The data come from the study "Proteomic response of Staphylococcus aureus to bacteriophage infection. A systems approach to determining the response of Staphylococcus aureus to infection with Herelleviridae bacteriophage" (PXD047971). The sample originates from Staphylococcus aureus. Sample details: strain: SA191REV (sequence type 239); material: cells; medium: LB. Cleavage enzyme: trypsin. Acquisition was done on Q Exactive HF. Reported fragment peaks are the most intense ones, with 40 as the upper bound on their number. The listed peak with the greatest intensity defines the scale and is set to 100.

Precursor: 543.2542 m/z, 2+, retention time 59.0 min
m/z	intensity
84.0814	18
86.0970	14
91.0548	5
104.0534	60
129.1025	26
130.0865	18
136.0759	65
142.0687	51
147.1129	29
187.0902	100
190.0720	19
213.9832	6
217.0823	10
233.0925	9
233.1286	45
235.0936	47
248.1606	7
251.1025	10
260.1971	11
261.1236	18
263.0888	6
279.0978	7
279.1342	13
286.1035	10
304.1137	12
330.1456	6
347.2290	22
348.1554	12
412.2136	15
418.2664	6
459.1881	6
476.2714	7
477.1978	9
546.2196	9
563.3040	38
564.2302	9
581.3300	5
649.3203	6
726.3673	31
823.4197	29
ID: MMPYSESLK
Conf.: 99%
Chemical formula: C47H76N10O15S2 | Precursor mass error: +0.5 ppm | Backbone bonds with an ion: 7 of 8 | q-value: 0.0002 | Taxon: Staphylococcus aureus | Stretches of unproven order: none
Fragment matches:
| m/z | ion |
|---|---|
| 84.0814 | immonium K-NH3 |
| 86.0970 | immonium L/I |
| 104.0534 | immonium M |
| 129.1025 | y1-H2O |
| 130.0865 | y1-NH3 |
| 136.0759 | immonium Y |
| 147.1129 | y1 |
| 217.0823 | int(SE) |
| 233.0925 | int(YS-H2O) |
| 233.1286 | int(PY-CO) |
| 235.0936 | a2 |
| 251.1025 | int(YS) |
| 260.1971 | y2 |
| 261.1236 | int(PY) |
| 263.0888 | b2 |
| 286.1035 | int(SES-H2O) |
| 304.1137 | int(SES) |
| 330.1456 | int(PYS-H2O) |
| 347.2290 | y3 |
| 348.1554 | int(PYS) |
| 412.2136 | y7^2 |
| 476.2714 | y4 |
| 477.1978 | int(PYSE) |
| 563.3040 | y5 |
| 564.2302 | int(PYSES) |
| 726.3673 | y6 |
| 823.4197 | y7 |